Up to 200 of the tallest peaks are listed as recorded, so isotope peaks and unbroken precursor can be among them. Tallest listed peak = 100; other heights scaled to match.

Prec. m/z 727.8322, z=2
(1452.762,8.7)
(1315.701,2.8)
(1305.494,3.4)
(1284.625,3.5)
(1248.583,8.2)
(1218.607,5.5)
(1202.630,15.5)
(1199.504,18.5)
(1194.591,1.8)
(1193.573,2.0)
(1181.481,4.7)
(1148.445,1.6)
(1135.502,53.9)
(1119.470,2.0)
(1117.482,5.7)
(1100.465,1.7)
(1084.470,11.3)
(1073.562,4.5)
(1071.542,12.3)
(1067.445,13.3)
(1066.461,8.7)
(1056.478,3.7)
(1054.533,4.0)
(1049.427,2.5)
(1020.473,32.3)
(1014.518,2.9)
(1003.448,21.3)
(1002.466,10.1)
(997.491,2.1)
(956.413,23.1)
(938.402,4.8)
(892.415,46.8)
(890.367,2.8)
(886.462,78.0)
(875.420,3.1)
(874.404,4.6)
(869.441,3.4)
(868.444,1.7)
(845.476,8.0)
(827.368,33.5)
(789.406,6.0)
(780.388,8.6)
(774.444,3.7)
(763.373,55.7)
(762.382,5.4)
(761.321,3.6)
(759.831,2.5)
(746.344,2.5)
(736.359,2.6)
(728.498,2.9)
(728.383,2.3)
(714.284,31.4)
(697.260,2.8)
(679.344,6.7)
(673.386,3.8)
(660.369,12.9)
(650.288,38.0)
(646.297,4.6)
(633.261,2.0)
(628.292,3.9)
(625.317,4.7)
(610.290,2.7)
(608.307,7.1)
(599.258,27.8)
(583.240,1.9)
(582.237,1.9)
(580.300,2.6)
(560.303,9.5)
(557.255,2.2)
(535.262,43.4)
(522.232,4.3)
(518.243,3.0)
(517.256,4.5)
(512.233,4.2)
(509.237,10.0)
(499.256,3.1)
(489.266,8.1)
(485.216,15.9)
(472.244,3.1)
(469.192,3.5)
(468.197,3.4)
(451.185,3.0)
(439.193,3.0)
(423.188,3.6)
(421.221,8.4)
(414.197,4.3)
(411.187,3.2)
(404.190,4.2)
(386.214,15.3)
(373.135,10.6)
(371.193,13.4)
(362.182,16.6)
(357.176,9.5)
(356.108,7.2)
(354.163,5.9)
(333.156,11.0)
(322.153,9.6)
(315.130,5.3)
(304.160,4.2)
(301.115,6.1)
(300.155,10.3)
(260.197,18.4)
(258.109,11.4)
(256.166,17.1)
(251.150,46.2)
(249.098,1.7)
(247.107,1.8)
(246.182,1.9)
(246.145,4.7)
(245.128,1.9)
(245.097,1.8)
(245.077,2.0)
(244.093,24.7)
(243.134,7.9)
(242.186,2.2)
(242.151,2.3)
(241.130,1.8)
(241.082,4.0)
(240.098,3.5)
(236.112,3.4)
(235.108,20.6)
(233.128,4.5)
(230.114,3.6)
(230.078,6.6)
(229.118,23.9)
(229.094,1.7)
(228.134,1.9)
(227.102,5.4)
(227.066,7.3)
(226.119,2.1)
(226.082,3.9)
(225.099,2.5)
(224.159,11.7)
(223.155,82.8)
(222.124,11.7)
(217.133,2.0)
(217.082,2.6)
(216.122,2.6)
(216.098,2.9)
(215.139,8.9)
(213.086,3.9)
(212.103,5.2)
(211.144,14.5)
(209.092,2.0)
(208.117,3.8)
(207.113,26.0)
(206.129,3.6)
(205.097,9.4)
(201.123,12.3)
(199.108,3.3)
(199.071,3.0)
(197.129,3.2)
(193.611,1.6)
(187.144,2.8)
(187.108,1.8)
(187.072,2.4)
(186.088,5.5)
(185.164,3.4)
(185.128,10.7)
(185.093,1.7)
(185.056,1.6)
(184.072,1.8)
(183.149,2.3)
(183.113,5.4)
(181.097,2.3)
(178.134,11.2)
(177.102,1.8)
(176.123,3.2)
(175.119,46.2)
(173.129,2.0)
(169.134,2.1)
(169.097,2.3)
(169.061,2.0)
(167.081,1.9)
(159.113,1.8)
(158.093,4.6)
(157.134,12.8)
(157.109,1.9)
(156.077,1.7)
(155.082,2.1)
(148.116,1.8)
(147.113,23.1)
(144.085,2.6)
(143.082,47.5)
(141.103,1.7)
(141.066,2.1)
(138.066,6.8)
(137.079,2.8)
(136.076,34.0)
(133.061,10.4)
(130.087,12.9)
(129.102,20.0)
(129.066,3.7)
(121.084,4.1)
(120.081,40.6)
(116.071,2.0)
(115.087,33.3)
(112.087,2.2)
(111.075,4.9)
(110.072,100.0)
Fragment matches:
112.087: immonium R-NH3
115.087: a2
136.076: immonium Y
137.079: immonium Y isotope
143.082: b2
144.085: b2 isotope
157.109: y1-H2O
158.093: y1-NH3
175.119: y1
176.123: y1 isotope
256.166: b3
300.155: internal-ALD
322.153: y2
357.176: internal-LDQ
371.193: b4
373.135: internal-DQE
421.221: y3-CH4SO
468.197: y3-NH3
485.216: y3
499.256: b5
535.262: y4-CH4SO
582.237: y4-NH3
599.258: y4
610.290: b6-H2O
628.292: b6
650.288: y5-CH4SO
697.260: y5-NH3
714.284: y5
763.373: y6-CH4SO
827.368: y6
892.415: y7-CH4SO
938.402: y7-H2O
956.413: y7
1020.473: y8-CH4SO
1066.461: y8-H2O
1067.445: y8-NH3
1084.470: y8
1135.502: y9-CH4SO
1181.481: y9-H2O
1199.504: y9
1248.583: y10-CH4SO
Sequences that fit:
1) AALDQELDNYM(ox)R: 99%
Calculated mass: 1453.6507 Da; Mass error: -0.6 ppm; Observed mass: 1453.650 Da; Order not fixed by the main ion series: none

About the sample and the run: The study covers Spodoptera frugiperda and Trichoplusia ni. Proteins were digested with trypsin. The software merged each recognised isotope cluster into one peak at charge 1.